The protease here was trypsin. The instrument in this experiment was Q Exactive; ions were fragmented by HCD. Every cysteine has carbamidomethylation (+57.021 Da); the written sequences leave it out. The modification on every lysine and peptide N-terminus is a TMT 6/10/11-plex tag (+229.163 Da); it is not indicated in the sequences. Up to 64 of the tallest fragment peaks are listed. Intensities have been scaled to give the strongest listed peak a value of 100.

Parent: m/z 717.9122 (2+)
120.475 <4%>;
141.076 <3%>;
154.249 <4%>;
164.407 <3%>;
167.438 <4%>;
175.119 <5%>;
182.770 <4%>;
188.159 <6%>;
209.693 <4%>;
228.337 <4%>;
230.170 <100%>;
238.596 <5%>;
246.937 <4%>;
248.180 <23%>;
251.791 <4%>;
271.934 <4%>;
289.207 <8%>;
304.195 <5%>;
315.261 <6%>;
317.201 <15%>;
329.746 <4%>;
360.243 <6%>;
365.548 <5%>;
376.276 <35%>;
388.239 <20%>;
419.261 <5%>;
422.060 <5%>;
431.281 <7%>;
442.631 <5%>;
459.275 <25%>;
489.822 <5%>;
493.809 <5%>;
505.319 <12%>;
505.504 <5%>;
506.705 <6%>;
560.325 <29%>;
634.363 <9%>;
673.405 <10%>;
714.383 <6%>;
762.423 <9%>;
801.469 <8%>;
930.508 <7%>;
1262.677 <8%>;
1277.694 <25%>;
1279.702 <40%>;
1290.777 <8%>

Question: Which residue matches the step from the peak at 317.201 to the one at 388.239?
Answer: The peaks are 71.038 apart, matching alanine (A) with residue mass 71.037.

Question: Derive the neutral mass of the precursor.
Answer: Neutral mass: 1433.810 Da; formula: (m/z − 1.00728) × 2.

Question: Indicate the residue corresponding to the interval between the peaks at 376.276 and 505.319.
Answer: Subtraction gives 129.043, which matches the residue mass of glutamate (E) (129.043).

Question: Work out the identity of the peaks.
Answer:
376.28 y1
505.32 y2
634.36 y3
762.42 y4
317.20 b1
388.24 b2
459.28 b3
560.33 b4
673.41 b5
801.47 b6
930.51 b7
289.21 a1
360.24 a2
431.28 a3
230.17 intact tag

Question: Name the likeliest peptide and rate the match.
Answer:
  SAATLQQ(deam)EK | near certain, 99%

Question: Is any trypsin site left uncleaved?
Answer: Zero.

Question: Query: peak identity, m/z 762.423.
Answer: The ion y4 accounts for m/z 762.423: the last 4 residues (QQEK), charge 1+.